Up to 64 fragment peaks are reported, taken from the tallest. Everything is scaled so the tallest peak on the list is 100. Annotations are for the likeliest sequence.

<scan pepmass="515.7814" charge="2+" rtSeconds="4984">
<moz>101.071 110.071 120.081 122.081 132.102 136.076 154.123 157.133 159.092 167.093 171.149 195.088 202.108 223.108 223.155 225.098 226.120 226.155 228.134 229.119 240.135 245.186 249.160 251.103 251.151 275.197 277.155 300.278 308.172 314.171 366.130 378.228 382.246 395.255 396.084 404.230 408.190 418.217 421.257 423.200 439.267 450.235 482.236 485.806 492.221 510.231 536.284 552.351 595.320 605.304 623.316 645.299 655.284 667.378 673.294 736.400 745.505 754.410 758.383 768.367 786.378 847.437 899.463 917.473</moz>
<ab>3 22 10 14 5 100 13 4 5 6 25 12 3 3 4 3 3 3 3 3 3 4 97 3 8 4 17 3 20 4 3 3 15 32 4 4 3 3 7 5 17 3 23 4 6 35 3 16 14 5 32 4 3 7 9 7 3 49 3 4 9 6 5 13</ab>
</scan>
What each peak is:
132.102 y1+ +L
245.186 y2+ +L
382.246 y3+ +H
439.267 y4+ +G
552.351 y5+ +I
667.378 y6+ +D
754.410 y7+ +S
917.473 y8+ +Y
277.155 b2+ +LY
786.378 b7+
899.463 b8+ +L
450.235 b8++
421.257 y4-H2O+
736.400 y7-H2O+
768.367 b7-H2O+
249.160 a2+
758.383 a7+
167.093 internal GH-CO
195.088 internal GH
223.108 internal YS-CO
223.155 internal HL-CO
229.119 internal DI
251.103 internal YS
251.151 internal HL
308.172 internal IGH
366.130 internal YSD
423.200 internal DIGH
110.071 imm(H)
136.076 imm(Y)
What it could be:
1. LYSDIGHLL - 99%
PTMs: none | Elemental formula: C48H75N11O14 | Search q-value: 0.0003 | Taxon: Homo sapiens

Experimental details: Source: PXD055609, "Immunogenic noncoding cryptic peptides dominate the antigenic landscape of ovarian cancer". Organism of origin: Homo sapiens. Sample details: clinical group: metastatic ovarian cancer; extract: HLA class I immunopeptidome. The peptides were analyzed without enzymatic digestion. Precursors were fragmented using HCD; instrument: Orbitrap Eclipse.